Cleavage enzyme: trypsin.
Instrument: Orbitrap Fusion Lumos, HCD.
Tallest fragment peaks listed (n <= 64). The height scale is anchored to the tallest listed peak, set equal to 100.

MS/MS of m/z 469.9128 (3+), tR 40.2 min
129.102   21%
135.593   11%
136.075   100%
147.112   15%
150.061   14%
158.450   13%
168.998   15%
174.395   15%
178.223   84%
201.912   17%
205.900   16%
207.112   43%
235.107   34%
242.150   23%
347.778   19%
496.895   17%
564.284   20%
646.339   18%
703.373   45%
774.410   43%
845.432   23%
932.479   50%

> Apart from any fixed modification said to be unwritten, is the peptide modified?
Yes, specifically a diglycine remnant of ubiquitin on K9.

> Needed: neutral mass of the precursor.
1406.717 Da, obtained as 3 × (m/z − 1.00728).

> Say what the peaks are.
147.112 [y1 +K], 703.373 [y6], 774.410 [y7 +A], 932.479 [y9 +SA], 235.107 [b2 +YA], 129.102 [y1-18], 207.112 [a2], 242.150 [LQ internal], 136.075 [Imm-Y]

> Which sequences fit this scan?
  YALQSAAGK[+114.0429]DAAK | confident